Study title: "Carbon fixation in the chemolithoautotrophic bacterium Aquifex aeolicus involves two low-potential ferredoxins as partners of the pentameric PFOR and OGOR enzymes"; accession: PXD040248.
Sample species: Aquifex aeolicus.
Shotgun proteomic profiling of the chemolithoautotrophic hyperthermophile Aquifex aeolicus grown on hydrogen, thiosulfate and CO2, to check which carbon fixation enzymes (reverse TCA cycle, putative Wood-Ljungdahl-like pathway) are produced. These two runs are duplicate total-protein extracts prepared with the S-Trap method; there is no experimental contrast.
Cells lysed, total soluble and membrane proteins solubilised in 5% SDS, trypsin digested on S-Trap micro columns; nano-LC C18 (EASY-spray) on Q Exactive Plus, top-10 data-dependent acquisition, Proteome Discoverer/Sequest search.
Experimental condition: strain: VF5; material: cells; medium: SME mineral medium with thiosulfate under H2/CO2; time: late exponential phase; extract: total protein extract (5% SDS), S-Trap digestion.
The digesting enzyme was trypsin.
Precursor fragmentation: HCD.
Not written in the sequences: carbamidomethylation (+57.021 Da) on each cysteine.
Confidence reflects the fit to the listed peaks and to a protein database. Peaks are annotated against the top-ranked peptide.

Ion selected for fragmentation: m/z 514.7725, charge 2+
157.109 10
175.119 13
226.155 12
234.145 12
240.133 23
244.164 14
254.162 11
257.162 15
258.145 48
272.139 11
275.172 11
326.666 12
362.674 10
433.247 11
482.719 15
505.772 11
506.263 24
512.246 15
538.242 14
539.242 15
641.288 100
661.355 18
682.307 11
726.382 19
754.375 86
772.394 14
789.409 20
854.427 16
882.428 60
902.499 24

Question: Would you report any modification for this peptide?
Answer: The answer is no.

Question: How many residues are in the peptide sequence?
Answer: 8 residues.

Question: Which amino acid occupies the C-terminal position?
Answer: Lysine, symbol K.

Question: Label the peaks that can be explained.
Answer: b5 (641.288) | b6 (754.375) | b7 (882.428) | y2-NH3 (258.145) | precursor-NH3 2+ (506.263) | a6 (726.382) | y7-H2O (854.427) | b4 (512.246) | y2-H2O (257.162) | b2 (254.162) | precursor-H2O 2+ (505.772) | y2 (275.172)

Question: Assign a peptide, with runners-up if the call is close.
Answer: RPEEEIQK [near certain, 99%]

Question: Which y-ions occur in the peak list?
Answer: y2.

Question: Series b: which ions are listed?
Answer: b2, b4, b5, b6 and b7.

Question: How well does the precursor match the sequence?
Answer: The theoretical m/z is 514.7722, which gives an error of +0.6 ppm.